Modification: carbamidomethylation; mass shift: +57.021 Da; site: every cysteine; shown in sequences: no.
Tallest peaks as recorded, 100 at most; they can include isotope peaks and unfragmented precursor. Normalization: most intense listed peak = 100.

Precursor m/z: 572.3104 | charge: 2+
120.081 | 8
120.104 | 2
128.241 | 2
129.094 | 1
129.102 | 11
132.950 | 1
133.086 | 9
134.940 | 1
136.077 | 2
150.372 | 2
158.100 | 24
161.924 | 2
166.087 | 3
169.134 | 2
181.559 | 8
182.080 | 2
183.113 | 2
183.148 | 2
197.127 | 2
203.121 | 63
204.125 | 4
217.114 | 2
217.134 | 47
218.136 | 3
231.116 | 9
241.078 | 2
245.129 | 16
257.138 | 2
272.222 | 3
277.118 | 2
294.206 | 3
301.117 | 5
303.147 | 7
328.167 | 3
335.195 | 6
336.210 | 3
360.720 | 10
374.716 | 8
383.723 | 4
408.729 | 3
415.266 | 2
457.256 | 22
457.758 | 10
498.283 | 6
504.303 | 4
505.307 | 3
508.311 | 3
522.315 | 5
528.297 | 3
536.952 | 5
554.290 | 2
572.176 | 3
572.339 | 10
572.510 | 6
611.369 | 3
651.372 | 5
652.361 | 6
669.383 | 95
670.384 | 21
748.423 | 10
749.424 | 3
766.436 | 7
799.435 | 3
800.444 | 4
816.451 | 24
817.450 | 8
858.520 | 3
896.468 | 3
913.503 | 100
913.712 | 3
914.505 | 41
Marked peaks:
mz,ion
120.081,imm. F
166.087,y1
169.134,VP-CO internal
197.127,VP internal
203.121,a2
204.125,a2 isotope
217.134,PF-CO internal
218.136,PF-CO internal isotope
231.116,b2
245.129,PF internal
303.147,y2
328.167,b3
335.195,y5++
408.729,y6++
457.256,y7++
457.758,y7++ isotope
498.283,PFPR internal
504.303,PRLH internal
505.307,PRLH internal isotope
611.369,PFPRL internal
652.361,y5-NH3
669.383,y5
670.384,y5 isotope
748.423,PFPRLH internal
749.424,PFPRLH internal isotope
816.451,y6
817.450,y6 isotope
913.503,y7
914.505,y7 isotope
Proposed peptide: MVPFPRLHF
Certainty: almost certain, 99%
Chemical formula: C56H82N14O10S | Explained intensity: 75% | Peptide ends: one end was not made by the enzyme | Residues the ladder does not order: M1-V2, P5-L7

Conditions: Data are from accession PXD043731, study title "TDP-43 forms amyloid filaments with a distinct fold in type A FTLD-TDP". The material is from Homo sapiens. The study determines cryo-EM structures of assembled TDP-43 filaments from prefrontal cortex of individuals with type A FTLD-TDP. Mass spectrometry of the sarkosyl-insoluble, pronase-treated filament fraction was used to identify post-translational modifications of assembled TDP-43. The two runs are STAGE-tip fractions of chymotryptic digests; there is no control group. Enzyme: chymotrypsin. For these measurements the instrument was Orbitrap Eclipse and fragmentation was done by HCD.